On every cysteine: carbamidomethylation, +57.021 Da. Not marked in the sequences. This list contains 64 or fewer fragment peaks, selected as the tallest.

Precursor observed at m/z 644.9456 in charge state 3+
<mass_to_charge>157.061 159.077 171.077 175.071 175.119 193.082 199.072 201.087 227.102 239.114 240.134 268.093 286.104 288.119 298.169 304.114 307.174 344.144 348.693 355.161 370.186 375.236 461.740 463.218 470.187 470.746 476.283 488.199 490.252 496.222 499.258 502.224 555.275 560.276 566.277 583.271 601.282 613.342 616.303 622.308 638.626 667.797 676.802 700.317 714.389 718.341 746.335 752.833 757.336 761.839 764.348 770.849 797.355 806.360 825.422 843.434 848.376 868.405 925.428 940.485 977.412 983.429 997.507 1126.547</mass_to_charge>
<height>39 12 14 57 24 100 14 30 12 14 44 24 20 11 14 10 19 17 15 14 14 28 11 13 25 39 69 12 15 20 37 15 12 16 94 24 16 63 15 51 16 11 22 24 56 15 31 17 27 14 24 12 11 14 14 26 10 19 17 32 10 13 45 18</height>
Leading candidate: EKDDLYKDSSGNTSAESS 0.90
Mods: none | Mass error: -4.3 ppm | Bond coverage: 7 of 17 | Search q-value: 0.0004 | Neutral mass: 1931.815 Da | Order not shown by the fragments: E1-D4, K7-N12, T13-S14
Peak annotations: 175.071 y2-H2O, 193.082 y2, 240.134 b2-H2O, 288.119 internal SAE, 304.114 y3-H2O, 344.144 internal DDL, 355.161 b3-H2O, 470.187 b4-H2O, 488.199 b4, 583.271 b5-H2O, 601.282 b5, 667.797 b12-H2O²⁺, 676.802 b12²⁺, 746.335 b6-H2O, 761.839 b14-H2O²⁺, 764.348 b6, 770.849 b14²⁺, 797.355 b15-H2O²⁺, 806.360 b15²⁺

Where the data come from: Proteolytic digestion was not part of the sample preparation. Data acquired on Q Exactive.